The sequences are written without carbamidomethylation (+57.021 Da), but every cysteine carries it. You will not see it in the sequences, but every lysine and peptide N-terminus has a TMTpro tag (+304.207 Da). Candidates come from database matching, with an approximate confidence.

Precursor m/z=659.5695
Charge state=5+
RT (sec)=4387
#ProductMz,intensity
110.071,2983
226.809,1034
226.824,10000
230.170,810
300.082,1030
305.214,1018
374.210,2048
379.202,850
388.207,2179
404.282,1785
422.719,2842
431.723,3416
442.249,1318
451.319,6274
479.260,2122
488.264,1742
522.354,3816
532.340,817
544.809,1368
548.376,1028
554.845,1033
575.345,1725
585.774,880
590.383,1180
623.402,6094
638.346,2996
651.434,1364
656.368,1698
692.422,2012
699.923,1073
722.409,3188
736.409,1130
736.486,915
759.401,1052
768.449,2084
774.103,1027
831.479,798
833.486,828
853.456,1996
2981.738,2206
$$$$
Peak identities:
- immonium H, 110.071
- cleaved tag, 305.214
- b4-H2O++, 379.202
- b4++, 388.207
- b5-H2O++, 422.719
- b5++, 431.723
- y1, 451.319
- b6-H2O++, 479.260
- b6++, 488.264
- b7++, 544.809
- b3, 638.346
- y3, 651.434
- y7++, 699.923
- y8++, 768.449
Interpretation: MTTHSLLIADELEHKDEASLK
Estimated probability: 90%
Also possible: none
Matched intensity: 39%; Protein match: Universal stress protein (Bd3193, Q6MIG5); Organism: Bdellovibrio bacteriovorus; Precursor neutral mass: 3292.811 Da
Apparently also in the isolation window: VGNFMDDSAITAK (3+), giving y2 522.354, b3 575.345, y3 623.402, b4 722.409, y4 736.486, b5 853.456

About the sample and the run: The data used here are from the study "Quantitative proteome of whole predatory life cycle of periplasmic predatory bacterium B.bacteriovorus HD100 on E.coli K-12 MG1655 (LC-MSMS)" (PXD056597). The sample is from Bdellovibrio bacteriovorus HD100. Sample details: strain: HD100 and K-12 MG1655; material: cell pellet; genotype: wild type; medium: Ca/HEPES buffer. Enzyme: trypsin. Data were collected on Orbitrap Fusion Lumos.